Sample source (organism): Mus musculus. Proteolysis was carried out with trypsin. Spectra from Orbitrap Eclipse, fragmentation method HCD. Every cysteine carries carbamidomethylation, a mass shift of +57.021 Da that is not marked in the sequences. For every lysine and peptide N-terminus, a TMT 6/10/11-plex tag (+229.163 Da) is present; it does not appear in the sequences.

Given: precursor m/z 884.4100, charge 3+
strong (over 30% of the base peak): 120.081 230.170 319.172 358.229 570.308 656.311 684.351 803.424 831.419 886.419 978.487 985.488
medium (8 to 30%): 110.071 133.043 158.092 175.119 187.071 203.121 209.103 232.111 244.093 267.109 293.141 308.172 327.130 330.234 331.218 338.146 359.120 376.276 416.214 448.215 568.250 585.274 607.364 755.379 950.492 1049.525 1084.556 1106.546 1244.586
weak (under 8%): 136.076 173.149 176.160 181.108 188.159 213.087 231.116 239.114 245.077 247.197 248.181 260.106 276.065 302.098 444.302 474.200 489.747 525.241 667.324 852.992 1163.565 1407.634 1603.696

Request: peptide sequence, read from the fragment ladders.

The precursor's neutral mass is 2650.208 Da, given m/z 884.4100 and charge 3+.

y-ion ladder, read starting at the C-terminus, from H2O plus a proton (19.018):
y1 175.119: +156.101 = R
y3 319.172: +144.053 = a gap that may be G + S (this step gives no order)
y4 448.215: +129.043 = E
y5 585.274: +137.059 = H
y6 656.311: +71.037 = A
y7 755.379: +99.068 = V
y8 886.419: +131.040 = M
y9 985.488: +99.069 = V
y10 1084.556: +99.068 = V
y11 1244.586: +160.030 = C(+57.02)
The whole peptide (MH+) lies 1406.63 above the last y ion, matching a gap (residues unknown)

b series, reading in from the N-terminus, initial value a proton (1.007):
b1 358.229: +357.222 = Q with the terminal +229.16
b3 570.308: +212.079 = a gap that may be D + P (this step gives no order)
b4 684.351: +114.043 = N
b5 831.419: +147.068 = F
b6 978.487: +147.068 = F
b7 1049.525: +71.038 = A
b8 1106.546: +57.021 = G
b9 1163.565: +57.019 = G
b11 1407.634: +244.069 = a gap that may be D + E, or M(+15.99) + P (this step gives no order)

The steps fix Q[gap 212.079]NFFAGG[gap 244.069]CVVMVAHE[gap 144.053]R, where a mass stands for residues that they leave open.

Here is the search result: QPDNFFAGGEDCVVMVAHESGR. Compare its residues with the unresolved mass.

Gap 212.079 -> PD (212.080)
Gap 244.069 -> ED (244.070)
Gap 144.053 -> SG (144.053)
Peptide mass: 2650.211 Da (calculated).

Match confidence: 0.99
Annotated peaks: Imm-F 120.08; b1 358.23; b5 831.42; b4 684.35; intact tag 230.17; b3 570.31; y8 886.42; y9 985.49; y6 656.31; b6 978.49; a5 803.42; y3 319.17; Imm-H 110.07; y7 755.38; b7 1049.53; a1 330.23; y5 585.27; y1 175.12; int. HE 267.11; int. AH 209.10; y4 448.22; int. AHE 338.15; a6 950.49; int. GGE 244.09; y5-NH3 568.25; int. PDN 327.13; b8 1106.55; y11 1244.59; y10 1084.56; int. GGED 359.12; int. GE 187.07; Imm-C(cam) 133.04; int. VM-CO 203.12; int. CV-CO 232.11; y5^2+ 293.14; y1-NH3 158.09; int. VAH 308.17; b11 1407.63; int. GED 302.10; b9 1163.57; int. DC 276.07; int. PDNF 474.20; int. PD 213.09; int. VM 231.12; b4-NH3 667.32; int. AH-CO 181.11; int. CV 260.11; int. ED 245.08; int. HE-CO 239.11